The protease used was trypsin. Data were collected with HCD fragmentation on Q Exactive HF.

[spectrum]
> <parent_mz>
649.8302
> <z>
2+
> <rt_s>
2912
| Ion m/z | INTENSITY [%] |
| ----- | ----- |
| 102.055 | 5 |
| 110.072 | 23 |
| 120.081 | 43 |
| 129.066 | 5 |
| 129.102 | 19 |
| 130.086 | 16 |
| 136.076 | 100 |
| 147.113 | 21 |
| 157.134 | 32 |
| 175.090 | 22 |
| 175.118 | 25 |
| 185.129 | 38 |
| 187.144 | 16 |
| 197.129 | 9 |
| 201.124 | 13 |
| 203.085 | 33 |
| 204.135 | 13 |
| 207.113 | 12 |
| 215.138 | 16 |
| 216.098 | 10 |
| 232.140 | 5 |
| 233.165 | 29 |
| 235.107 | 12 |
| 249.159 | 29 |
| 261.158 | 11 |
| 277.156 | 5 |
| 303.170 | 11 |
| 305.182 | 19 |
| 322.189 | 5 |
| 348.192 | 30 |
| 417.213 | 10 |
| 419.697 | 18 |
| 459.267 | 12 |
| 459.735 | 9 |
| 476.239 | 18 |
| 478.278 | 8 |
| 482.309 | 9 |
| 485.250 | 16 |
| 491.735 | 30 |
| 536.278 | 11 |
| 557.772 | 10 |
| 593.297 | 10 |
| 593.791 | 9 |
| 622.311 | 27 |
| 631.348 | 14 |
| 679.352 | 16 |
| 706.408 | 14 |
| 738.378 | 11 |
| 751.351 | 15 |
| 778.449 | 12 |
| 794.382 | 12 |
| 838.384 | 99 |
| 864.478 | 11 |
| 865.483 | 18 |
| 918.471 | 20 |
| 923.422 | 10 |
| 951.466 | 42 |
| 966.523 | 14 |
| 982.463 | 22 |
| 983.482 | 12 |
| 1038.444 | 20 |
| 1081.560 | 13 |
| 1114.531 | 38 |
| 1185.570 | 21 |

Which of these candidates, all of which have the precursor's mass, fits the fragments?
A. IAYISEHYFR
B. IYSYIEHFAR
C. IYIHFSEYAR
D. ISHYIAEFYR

Option A, IAYISEHYFR. Ion matches (b and y): 14 for A, 4 for B, 4 for C and 5 for D.

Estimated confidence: near certain
Explained peaks: imm(Y) at 136.08; y6 at 838.38; imm(F) at 120.08; y7 at 951.47; y8 at 1114.53; b2 at 185.13; a2 at 157.13; b3 at 348.19; internal YI-CO at 249.16; y4 at 622.31; y1 at 175.12; imm(H) at 110.07; y9 at 1185.57; y7++ at 476.24; y6++ at 419.70; y3 at 485.25; y5 at 751.35; internal IS at 201.12; internal AY at 235.11; internal AY-CO at 207.11; y8++ at 557.77; imm(E) at 102.06; y2 at 322.19; internal YI at 277.16
Looks chimeric with: LFDEDGYANVR (2+, m/z 649.80): b2 at 261.16; y4 at 459.27; y6 at 679.35; y7 at 794.38; y8 at 923.42; y9 at 1038.44